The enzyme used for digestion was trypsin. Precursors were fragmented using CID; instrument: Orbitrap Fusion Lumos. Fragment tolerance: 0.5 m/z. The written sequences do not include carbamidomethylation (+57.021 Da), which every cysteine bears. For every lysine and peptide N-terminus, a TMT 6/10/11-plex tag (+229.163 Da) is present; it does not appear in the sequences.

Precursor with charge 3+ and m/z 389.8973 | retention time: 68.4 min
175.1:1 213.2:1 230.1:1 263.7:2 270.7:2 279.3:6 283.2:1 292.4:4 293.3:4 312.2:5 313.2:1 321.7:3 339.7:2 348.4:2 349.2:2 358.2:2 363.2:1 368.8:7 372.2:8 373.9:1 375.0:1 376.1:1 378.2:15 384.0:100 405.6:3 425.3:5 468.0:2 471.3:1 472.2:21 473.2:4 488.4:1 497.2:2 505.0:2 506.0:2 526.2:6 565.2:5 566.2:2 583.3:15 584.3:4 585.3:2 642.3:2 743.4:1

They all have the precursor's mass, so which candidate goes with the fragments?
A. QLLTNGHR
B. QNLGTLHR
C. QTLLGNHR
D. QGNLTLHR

B. Number of matched b and y ions: 10 for A, 16 for B, 6 for C and 11 for D.

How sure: 0.99
Assignments: 312.2: y2, 425.3: y3, 526.2: y4, 263.7: y4^2, 583.3: y5, 405.6: y7^2, 358.2: b1, 472.2: b2, 642.3: b4, 321.7: b4^2, 743.4: b5, 372.2: b5^2, 497.2: b7^2, 565.2: y5-H2O, 384.0: precursor-H2O^3, 473.2: b2 iso1, 566.2: y5-H2O iso1, 584.3: y5 iso1